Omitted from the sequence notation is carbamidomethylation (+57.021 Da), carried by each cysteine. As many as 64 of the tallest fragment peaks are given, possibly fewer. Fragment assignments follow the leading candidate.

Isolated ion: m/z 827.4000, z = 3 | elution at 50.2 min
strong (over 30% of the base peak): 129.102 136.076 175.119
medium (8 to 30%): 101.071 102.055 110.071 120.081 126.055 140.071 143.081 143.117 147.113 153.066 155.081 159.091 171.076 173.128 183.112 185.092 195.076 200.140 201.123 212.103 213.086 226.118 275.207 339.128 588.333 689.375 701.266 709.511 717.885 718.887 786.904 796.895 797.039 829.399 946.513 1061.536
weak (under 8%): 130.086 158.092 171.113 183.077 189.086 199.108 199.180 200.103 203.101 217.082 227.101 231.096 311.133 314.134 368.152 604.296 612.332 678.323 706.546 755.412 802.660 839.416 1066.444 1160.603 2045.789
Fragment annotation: y1 +K = 147.11 | y2 +K = 275.21 | y5 +PTD = 588.33 | y6 +T = 689.38 | y9 +GSI = 946.51 | y10 +N(+0.98) = 1061.54 | y11 +V = 1160.60 | b2 +ET = 231.10 | y1-H2O = 129.10 | y1-NH3 = 130.09 | b2-H2O = 213.09 | a1 = 102.06 | a2 = 203.10 | int PTD = 314.13 | imm. Q = 101.07
Candidates:
1) ETGSTSIQAADSTAVN(+0.98)GSITPTDKK (highly likely, 90%)
PTMs: deamidation on N16; Chemical formula: C101H170N28O44; Precursor error: -5.8 ppm; Bond coverage: 8 of 24; Protein match: Cytokine-like nuclear factor N-PAC (GLYR1, Q49A26); Residues: 245-269; Taxon: Homo sapiens; Precursor neutral mass: 2479.178 Da; Residues the ladder does not order: E1-T2, G3-A14, G17-I19, P21-D23

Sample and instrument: Organism of origin: Homo sapiens. Precursors were fragmented using HCD.